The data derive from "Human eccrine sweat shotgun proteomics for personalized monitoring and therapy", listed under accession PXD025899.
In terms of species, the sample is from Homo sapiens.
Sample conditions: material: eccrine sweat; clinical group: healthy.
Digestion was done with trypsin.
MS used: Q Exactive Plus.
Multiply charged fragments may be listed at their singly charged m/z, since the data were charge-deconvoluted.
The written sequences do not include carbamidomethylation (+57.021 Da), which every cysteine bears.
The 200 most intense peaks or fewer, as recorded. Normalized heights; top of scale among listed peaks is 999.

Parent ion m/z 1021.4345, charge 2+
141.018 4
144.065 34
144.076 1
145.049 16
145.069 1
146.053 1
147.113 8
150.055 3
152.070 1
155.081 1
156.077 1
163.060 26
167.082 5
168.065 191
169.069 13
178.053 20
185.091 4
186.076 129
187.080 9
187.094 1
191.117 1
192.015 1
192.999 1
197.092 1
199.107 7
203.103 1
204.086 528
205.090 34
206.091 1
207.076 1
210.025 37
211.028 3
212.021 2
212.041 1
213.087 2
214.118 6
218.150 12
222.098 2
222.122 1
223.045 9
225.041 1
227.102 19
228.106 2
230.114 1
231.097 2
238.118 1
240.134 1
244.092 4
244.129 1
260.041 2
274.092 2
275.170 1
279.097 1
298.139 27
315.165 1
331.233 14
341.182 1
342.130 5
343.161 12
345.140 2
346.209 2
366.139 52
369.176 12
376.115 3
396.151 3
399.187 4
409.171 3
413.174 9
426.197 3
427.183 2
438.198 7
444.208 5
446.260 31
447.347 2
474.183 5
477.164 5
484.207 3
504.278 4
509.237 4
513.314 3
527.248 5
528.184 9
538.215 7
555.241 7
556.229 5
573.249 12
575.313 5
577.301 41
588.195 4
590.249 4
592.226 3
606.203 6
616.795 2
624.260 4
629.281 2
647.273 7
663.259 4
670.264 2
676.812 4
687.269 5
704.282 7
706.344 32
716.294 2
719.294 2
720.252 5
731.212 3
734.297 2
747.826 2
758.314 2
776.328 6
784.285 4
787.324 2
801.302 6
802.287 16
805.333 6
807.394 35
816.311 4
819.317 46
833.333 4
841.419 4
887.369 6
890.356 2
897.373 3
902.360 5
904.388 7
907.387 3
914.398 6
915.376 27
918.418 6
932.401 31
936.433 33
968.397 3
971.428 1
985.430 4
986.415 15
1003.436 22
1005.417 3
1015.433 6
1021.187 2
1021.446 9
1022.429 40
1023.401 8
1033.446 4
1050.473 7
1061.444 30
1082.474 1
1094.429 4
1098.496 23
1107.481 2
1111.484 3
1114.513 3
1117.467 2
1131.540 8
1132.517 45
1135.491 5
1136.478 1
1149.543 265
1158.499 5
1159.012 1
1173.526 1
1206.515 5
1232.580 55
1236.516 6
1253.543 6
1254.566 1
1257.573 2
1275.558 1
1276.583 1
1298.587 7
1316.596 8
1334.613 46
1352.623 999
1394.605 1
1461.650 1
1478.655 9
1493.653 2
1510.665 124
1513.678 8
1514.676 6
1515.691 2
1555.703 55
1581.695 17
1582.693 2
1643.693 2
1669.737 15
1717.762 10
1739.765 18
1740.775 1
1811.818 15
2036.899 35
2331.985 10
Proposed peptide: VN[Glycan:HexNAc2Hex3]ETEMDIAK [90%]
Mods: an N-glycan of composition HexNAc2Hex3 on N2 | Calculated monoisotopic mass: 2040.8556 Da | Matched intensity: 71% | Backbone bonds with an ion: 8 of 9 | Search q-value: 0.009 | Protein match: Protein CREG1 (CREG1, O75629) | Position in protein: 159-168 | Taxon: Homo sapiens | Precursor neutral mass: 2040.854 Da | Stretches of unproven order: V1-N2
Ion assignments: y2 218.150, y3 331.233, y4 446.260, y5 577.301, y6 706.344, y7 807.394, y8 936.433, b3 343.161, b5 573.249, b7 819.317, b8 932.401, b9 1003.436, b7-NH3 802.287, b8-NH3 915.376, b9-NH3 986.415, HexNAc fragment 144.065, HexNAc-2H2O 168.065, HexNAc-H2O 186.076, HexNAc 204.086, HexHexNAc 366.139, Y0 1149.543, Y1 1352.623, Y2 1555.703, Y3 1717.762, int(ET-CO) 203.103, int(ET-H2O) 213.087, int(ET) 231.097, int(NE) 244.092, int(NET) 345.140, int(EMD) 376.115, int(NETE) 474.183, int(TEMD) 477.164, HexNAc fragment isotope 145.069, HexNAc-2H2O isotope 169.069, HexNAc-H2O isotope 187.080, HexNAc isotope 205.090, HexNAc 2nd isotope 206.091